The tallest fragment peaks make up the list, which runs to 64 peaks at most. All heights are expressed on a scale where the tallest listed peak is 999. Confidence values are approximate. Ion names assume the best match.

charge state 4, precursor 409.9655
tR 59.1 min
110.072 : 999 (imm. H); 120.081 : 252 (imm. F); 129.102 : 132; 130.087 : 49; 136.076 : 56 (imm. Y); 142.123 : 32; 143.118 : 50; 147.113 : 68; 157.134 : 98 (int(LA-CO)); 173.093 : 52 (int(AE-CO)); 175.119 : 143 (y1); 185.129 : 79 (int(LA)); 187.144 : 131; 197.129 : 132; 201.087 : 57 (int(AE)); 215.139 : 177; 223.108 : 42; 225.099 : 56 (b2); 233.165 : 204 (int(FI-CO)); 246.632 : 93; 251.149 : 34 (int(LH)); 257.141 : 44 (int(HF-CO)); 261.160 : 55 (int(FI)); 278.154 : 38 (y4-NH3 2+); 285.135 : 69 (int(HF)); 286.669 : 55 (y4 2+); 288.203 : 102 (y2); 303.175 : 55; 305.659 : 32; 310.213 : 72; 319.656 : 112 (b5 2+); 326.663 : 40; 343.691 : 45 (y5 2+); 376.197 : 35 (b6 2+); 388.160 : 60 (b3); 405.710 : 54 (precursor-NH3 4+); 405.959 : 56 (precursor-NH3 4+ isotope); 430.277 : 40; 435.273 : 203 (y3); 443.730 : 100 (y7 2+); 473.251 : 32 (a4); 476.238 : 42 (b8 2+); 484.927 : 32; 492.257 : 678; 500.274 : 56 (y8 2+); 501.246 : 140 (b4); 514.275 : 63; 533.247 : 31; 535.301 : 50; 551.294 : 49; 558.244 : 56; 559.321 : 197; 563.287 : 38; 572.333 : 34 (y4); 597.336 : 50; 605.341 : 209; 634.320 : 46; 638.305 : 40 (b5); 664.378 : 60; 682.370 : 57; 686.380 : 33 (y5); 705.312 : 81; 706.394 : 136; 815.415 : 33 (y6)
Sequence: HSYLHLAENHFIR
Certainty: 0.99
Other possibilities: none close
Modified residues: none; Formula: C75H109N23O19; Calculated monoisotopic mass: 1635.8270 Da; Precursor mass error: +3.6 ppm; Intensity explained: 54%; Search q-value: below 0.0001; Measured neutral mass: 1635.833 Da

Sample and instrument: The specimen is from Mus musculus. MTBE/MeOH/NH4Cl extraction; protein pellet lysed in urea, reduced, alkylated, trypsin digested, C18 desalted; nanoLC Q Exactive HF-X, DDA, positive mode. Experimental condition: genotype: wild type; health: healthy. Digestion of the proteins employed trypsin. Tandem mass spectra were obtained on Q Exactive HF-X by means of HCD fragmentation.